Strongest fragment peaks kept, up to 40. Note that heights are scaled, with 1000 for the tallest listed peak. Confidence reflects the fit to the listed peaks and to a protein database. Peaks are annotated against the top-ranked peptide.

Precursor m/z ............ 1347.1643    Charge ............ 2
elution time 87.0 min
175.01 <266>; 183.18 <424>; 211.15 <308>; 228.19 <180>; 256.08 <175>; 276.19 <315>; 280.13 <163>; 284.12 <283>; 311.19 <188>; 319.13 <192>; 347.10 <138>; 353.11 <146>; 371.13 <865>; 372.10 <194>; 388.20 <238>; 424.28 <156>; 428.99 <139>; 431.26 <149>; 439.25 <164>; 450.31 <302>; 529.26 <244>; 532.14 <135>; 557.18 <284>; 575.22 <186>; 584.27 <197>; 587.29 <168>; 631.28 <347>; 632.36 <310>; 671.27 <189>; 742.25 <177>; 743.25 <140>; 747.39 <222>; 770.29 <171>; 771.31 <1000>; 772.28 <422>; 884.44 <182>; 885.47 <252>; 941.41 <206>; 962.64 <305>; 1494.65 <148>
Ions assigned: 175.01: y1, 228.19: y2-H2O, 311.19: b4, 424.28: b5, 450.31: y4, 584.27: b6, 587.29: y5, 742.25: a7, 747.39: y15++, 770.29: b7, 771.31: y7, 772.28: y7 M+1, 884.44: y8, 941.41: y9, 962.64: y18++
Best match: GGVPIC[Carbamidomethyl]WPWFGPAAQQGLPSHGFAR
Est. probability: 0.90
Other possibilities: none in contention
Modified residues: carbamidomethylation on C6
Chemical formula: C126H177N35O30S
Theoretical neutral mass: 2692.3121 Da
Share of listed intensity explained: 40%
Bonds covered: 11 of 24
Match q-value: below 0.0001
Order taken from the database: G1-P4, P8-F10, G11-Q16, P19-S20, G22-A24

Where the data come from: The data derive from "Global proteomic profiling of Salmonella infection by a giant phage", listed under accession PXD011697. The biological material was derived from Salmonella phage SPN3US. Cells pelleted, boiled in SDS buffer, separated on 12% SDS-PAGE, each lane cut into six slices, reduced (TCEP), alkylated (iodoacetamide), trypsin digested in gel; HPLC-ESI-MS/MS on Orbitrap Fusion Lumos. Conditions of this sample: material: cells; medium: M9CA medium with glucose. Digestion enzyme: trypsin. What were the spectra measured on? Orbitrap Fusion Lumos. Low-resolution MS/MS; allow 0.5 m/z on fragment masses.